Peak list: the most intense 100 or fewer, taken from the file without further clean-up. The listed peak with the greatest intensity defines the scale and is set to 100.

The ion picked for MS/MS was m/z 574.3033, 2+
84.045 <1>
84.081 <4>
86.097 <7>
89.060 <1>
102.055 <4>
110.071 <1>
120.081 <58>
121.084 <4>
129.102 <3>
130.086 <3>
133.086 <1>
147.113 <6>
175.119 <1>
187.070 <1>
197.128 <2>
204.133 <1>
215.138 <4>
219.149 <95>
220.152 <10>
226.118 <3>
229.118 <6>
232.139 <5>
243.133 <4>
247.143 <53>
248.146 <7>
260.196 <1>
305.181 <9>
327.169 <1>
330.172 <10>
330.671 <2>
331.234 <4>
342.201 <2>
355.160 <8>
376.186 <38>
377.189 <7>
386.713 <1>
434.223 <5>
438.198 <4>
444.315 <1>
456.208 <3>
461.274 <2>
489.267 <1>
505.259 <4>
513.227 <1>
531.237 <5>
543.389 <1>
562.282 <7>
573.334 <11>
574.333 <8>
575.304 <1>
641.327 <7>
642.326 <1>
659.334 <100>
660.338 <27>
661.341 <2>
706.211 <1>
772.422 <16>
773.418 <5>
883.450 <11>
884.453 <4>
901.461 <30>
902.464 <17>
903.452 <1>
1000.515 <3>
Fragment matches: 84.045 = Imm-E-H2O; 84.081 = Imm-K-NH3; 86.097 = Imm-L/I; 102.055 = Imm-E; 120.081 = Imm-F; 121.084 = Imm-F M+1; 129.102 = y1-H2O; 130.086 = y1-NH3; 147.113 = y1; 204.133 = y2; 215.138 = EL-CO internal; 219.149 = a2; 220.152 = a2 M+1; 226.118 = PGA internal; 229.118 = VE internal; 243.133 = EL internal; 247.143 = b2; 248.146 = b2 M+1; 305.181 = y3; 330.172 = y7²⁺; 330.671 = y7²⁺ M+1; 342.201 = VEL internal; 355.160 = PGAE internal; 376.186 = b3; 377.189 = b3 M+1; 386.713 = y8²⁺; 434.223 = y4; 456.208 = PGAET internal; 461.274 = a4; 489.267 = b4; 505.259 = y5; 513.227 = PGAETG internal; 562.282 = y6; 641.327 = y7-H2O; 642.326 = y7-H2O M+1; 659.334 = y7; 660.338 = y7 M+1; 661.341 = y7 M+2; 772.422 = y8; 883.450 = y9-H2O; 884.453 = y9-H2O M+1; 901.461 = y9; 902.464 = y9 M+1
Call: FVELPGAETGK
ID confidence: secure, 99%
Chemical formula: C52H82N12O17
Calculated monoisotopic mass: 1146.5921 Da
Precursor mass error: -0.0 ppm
Matched intensity: 91%
From protein: Prolyl-tRNA synthetase (NEZAVI_LOCUS3256, A0A9P0H018)
Location: 186-196
Species: Nezara viridula
Precursor neutral mass: 1146.592 Da
Stretches of unproven order: F1-V2

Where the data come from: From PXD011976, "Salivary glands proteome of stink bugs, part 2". Species: Nezara viridula. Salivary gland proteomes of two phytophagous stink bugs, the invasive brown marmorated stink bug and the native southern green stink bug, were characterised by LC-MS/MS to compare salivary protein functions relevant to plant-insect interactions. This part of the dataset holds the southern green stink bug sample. Recorded for this sample: material: salivary glands; sex and stage: mature female; extract: soluble protein extract, trypsin digest. The digesting enzyme was trypsin. Instrument used: Q Exactive Plus.